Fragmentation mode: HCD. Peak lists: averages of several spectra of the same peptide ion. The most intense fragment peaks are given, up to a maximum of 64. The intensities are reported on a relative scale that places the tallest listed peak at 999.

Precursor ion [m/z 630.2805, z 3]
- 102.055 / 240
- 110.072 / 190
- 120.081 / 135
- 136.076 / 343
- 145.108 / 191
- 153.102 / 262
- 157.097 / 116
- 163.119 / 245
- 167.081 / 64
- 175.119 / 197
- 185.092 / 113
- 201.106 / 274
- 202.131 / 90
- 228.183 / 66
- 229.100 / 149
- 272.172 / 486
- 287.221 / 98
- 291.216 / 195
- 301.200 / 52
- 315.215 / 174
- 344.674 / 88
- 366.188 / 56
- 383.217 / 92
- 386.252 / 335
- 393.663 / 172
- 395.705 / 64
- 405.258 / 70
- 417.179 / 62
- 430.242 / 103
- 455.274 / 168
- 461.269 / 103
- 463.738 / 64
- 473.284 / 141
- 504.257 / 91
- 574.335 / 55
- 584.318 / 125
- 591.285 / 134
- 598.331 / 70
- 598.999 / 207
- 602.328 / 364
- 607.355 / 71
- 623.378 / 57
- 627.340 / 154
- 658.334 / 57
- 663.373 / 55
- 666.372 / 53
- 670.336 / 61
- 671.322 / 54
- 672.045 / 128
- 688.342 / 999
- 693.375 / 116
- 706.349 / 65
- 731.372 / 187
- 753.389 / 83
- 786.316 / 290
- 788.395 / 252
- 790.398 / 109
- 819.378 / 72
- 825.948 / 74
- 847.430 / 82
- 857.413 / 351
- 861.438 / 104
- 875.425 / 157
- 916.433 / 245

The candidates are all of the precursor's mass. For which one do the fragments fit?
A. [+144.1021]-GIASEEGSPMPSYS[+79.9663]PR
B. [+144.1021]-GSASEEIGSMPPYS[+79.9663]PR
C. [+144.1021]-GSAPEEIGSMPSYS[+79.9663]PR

Final answer: A, [+144.1021]-GIASEEGSPMPSYS[+79.9663]PR. b and y ions with a match: 12 for A, 4 for B and 5 for C.

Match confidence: 98%
Ion assignments:
102.055 imm(E)
136.076 imm(Y)
145.108 whole tag
157.097 internal SP-CO
167.081 internal SP-H2O
175.119 y1
185.092 internal SP
201.106 internal PM-CO
202.131 b1
229.100 internal PM
272.172 y2
287.221 a2
315.215 b2
344.674 y6-H3PO4^2+
386.252 b3
393.663 y6^2+
455.274 b4-H2O
473.284 b4
504.257 y4-H3PO4
574.335 a5
584.318 b5-H2O
591.285 y5-H3PO4
602.328 b5
688.342 y6-H3PO4
731.372 b6
786.316 y6
788.395 b7
819.378 y7-H3PO4
847.430 a8
857.413 b8-H2O
875.425 b8
916.433 y8-H3PO4